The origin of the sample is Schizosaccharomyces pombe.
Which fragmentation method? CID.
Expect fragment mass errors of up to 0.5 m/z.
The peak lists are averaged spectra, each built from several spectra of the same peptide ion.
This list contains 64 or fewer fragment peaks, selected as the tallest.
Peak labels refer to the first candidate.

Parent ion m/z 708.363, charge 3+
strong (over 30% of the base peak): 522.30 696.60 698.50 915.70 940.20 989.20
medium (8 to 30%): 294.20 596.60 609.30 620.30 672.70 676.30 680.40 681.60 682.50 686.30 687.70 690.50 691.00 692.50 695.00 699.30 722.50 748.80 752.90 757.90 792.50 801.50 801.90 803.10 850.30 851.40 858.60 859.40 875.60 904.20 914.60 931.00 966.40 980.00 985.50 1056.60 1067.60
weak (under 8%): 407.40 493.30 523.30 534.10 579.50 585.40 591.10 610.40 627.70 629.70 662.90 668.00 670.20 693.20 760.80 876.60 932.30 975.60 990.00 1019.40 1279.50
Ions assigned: 294.20 (y(2) +FK); 407.40 (y(3) +L); 522.30 (y(4) +D); 609.30 (y(5) +S); 722.50 (y(6) +I); 966.40 (y(8) +DE); 1067.60 (y(9) +T); 670.20 (y(12)^2+ +EAA); 585.40 (b(5)); 698.50 (b(6) +I); 914.60 (b(8) +SE); 985.50 (b(9) +A); 493.30 (b(9)^2+); 1056.60 (b(10) +A); 579.50 (b(11)^2+ +T); 757.90 (b(14)^2+ +DEI); 801.50 (b(15)^2+ +S); 859.40 (b(16)^2+ +D); 915.70 (b(17)^2+ +L); 989.20 (b(18)^2+ +F); 875.60 (y(16)-H2O^2+); 940.20 (y(17)-H2O^2+); 680.40 (b(6)-H2O); 692.50 (b(13)-H2O^2+); 792.50 (b(15)-H2O^2+); 980.00 (b(18)-H2O^2+); 523.30 (y(4) M+1); 610.40 (y(5) M+1)
Call: LLEQTISEAATDEISDLFK (near certain, 99%)
Modifications: none
Chemical formula: C93H151N21O35
Calculated mass: 2122.0681 Da
Matched intensity: 58%
Protein: Uncharacterized protein C12G12.09 (SPAC12G12.09, Q09872)
Position in protein: 732-750
Order not fixed by the main ion series: L1-T5, D12-E13